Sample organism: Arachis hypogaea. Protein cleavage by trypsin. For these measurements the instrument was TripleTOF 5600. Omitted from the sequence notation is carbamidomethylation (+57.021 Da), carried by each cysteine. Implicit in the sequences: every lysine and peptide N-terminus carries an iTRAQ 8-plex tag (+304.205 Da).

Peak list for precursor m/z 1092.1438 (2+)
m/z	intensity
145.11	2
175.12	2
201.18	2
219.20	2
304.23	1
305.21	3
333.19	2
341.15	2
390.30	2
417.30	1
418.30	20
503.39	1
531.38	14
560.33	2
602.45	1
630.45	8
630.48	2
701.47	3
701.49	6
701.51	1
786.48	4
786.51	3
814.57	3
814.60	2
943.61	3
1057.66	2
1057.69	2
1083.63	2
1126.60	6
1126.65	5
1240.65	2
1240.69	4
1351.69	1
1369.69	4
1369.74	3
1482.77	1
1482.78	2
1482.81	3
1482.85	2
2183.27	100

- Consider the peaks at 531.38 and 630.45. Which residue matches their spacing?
  The gap comes to 99.07. The residue that fits is valine (V), residue mass 99.07.

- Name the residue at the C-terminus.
  Arginine (R).

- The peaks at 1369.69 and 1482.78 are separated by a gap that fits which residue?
  The match is leucine or isoleucine (L/I): gap 113.09, residue mass 113.08.

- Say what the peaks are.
  y1 175.12, y3 333.19, a1 390.30, b1 418.30, a2 503.39, b2 531.38, a3 602.45, b3 630.45, b4 701.49, y7 786.48, b5 814.57, b6 943.61, b7 1057.66, parent-NH3 2+ 1083.63, y10 1126.60, y11 1240.65, y12-H2O 1351.69, y12 1369.69, y13 1482.78, parent 2183.27

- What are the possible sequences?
  IIVAIENPQDIIVQSAR
Chance of being right: 99%
Could also be: none

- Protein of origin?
  Small ribosomal subunit protein uS2 (Ahy_A02g009225, A0A445EGE9), residues 372 to 388; the same sequence is also encoded elsewhere (other genes: 15).

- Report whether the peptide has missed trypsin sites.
  No, none.

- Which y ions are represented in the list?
  y1, y3, y7, y10, y11, y12 and y13.